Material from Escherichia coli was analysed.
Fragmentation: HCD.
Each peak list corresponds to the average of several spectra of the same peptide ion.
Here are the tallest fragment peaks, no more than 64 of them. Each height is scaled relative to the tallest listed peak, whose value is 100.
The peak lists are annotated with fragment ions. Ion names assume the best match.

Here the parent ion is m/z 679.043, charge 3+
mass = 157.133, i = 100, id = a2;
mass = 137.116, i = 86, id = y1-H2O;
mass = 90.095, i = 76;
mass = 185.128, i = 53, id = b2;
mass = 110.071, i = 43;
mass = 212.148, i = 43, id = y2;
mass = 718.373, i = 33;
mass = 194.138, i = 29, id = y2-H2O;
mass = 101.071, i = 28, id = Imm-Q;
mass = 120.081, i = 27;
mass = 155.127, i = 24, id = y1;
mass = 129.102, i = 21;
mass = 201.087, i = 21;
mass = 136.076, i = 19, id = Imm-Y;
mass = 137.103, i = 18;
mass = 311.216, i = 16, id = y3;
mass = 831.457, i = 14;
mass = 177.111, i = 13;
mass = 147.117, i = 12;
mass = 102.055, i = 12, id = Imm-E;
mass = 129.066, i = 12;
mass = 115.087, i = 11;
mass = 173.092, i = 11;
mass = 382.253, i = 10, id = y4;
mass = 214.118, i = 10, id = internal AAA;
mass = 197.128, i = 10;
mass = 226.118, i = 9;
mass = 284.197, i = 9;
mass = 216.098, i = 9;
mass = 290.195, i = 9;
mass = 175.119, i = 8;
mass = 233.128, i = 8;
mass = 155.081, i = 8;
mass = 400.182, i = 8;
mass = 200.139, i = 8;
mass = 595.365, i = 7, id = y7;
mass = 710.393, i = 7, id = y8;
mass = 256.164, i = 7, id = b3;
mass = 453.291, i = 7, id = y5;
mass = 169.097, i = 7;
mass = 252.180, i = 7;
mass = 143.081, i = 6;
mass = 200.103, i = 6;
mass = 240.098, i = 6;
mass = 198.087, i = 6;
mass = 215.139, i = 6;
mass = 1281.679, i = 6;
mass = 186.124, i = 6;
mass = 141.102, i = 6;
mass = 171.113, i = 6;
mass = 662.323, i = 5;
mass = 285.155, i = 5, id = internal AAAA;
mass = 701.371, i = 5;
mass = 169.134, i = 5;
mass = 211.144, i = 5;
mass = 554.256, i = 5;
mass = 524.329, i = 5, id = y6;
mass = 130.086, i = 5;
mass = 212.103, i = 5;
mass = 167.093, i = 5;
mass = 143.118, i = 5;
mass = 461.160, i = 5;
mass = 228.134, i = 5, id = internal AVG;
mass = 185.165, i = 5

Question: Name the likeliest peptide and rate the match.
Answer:
#1 AIAEQLK(+8.01)YTGNKDAAAAVGK(+8.01) (99%)

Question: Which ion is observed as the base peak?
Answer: It is a2 at m/z 157.133: the first 2 residues (AI), charge 1+, minus CO.